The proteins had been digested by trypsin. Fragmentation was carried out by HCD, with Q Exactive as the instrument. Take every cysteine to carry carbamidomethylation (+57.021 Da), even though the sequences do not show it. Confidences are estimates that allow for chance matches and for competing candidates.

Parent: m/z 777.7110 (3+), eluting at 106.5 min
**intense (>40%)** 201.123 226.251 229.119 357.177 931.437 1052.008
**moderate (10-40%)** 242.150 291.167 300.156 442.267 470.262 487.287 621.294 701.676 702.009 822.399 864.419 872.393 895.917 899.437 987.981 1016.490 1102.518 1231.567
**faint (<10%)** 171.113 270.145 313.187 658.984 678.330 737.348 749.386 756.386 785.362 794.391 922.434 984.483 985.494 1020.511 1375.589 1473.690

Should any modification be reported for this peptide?
Reportable modification: yes; oxidation on M7.

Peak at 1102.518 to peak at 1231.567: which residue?
Delta = 129.049; match: glutamate (E) (residue mass 129.043).

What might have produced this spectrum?
DIAGIAM[+15.9949]GIEIESHEFDPVGSK
Assignment confidence: very strong

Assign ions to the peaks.
171.11 -> internal GI, 201.12 -> a(2), 229.12 -> b(2), 242.15 -> internal IAG, 291.17 -> y(3), 300.16 -> b(3), 313.19 -> internal AGIA, 357.18 -> b(4), 442.27 -> a(5), 470.26 -> b(5), 487.29 -> y(5), 701.68 -> y(20)+++, 702.01 -> y(20)+++ M+1, 737.35 -> y(13)++, 749.39 -> y(7), 822.40 -> y(15)++, 895.92 -> y(16)++, 899.44 -> y(17)-CH4SO++, 922.43 -> y(17)-H2O++, 931.44 -> y(17)++, 987.98 -> y(18)++, 1016.49 -> y(19)++, 1052.01 -> y(20)++, 1102.52 -> y(10), 1231.57 -> y(11), 1473.69 -> y(13)